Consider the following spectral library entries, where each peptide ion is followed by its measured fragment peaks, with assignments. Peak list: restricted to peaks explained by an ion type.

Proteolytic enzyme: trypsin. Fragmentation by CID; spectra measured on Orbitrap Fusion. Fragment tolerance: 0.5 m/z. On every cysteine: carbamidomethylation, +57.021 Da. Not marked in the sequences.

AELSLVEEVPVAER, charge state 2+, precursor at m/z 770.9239
296.2 2 <b3-H2O+>,
314.3 4 <b3+>,
375.2 5 <y3+>,
383.2 8 <b4-H2O+>,
401.2 3 <b4+>,
486.3 4 <a5+>,
496.3 9 <b5-H2O+>,
514.4 9 <b5+>,
571.4 100 <y5+>,
572.4 19 <y5+ 13C>,
585.4 4 <a6+>,
595.4 13 <b6-H2O+>,
596.3 4 <b6-H2O+ 13C>,
613.4 15 <b6+>,
670.6 34 <y6+>,
671.5 11 <y6+ 13C>,
724.4 5 <b7-H2O+>,
742.4 14 <b7+>,
743.4 3 <b7+ 13C>,
799.5 26 <y7+>,
800.5 7 <y7+ 13C>,
853.5 5 <b8-H2O+>,
854.4 3 <b8-H2O+ 13C>,
871.4 14 <b8+>,
872.5 6 <b8+ 13C>,
928.5 59 <y8+>,
929.5 18 <y8+ 13C>,
952.6 10 <b9-H2O+>,
953.5 4 <b9-H2O+ 13C>,
970.6 37 <b9+>,
971.5 12 <b9+ 13C>,
1027.5 43 <y9+>,
1028.6 15 <y9+ 13C>,
1140.6 5 <y10+>,
1141.7 2 <y10+ 13C>,
1227.7 5 <y11+>,
1228.8 3 <y11+ 13C>,
1237.8 3 <b12+>
Probability: 0.99

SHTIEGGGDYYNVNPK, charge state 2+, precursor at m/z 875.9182
308.1 13 <b3-H2O+>,
326.1 20 <b3+>,
358.4 8 <y3+>,
568.3 36 <b5+>,
571.3 13 <y5+>,
832.6 14 <y15++>,
867.4 100 <parent-H2O++>,
897.4 19 <y7+>,
1012.3 5 <y8+>,
1069.7 8 <y9+>,
1109.5 13 <y10-NH3+>,
1126.5 28 <y10+>,
1127.7 13 <y10+ 13C>,
1166.4 15 <y11-NH3+>,
1183.6 30 <y11+>,
1295.6 12 <y12-NH3+>,
1393.6 7 <b13+>,
1394.7 7 <b13+ 13C>,
1507.6 9 <b14+>,
1509.7 21 <y14-NH3+>,
1510.7 10 <y14-NH3+ 13C>,
1526.8 10 <y14+>
Probability: 0.99

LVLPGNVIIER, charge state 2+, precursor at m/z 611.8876
185.3 7 <a2+>,
213.2 15 <b2+>,
326.2 23 <b3+>,
417.2 4 <y3+>,
449.5 51 <y8++>,
506.1 100 <y9++>,
530.3 6 <y4+>,
693.4 3 <b7+>,
897.5 71 <y8+>,
1010.6 11 <y9+>,
1011.6 7 <y9+ 13C>
Probability: 0.99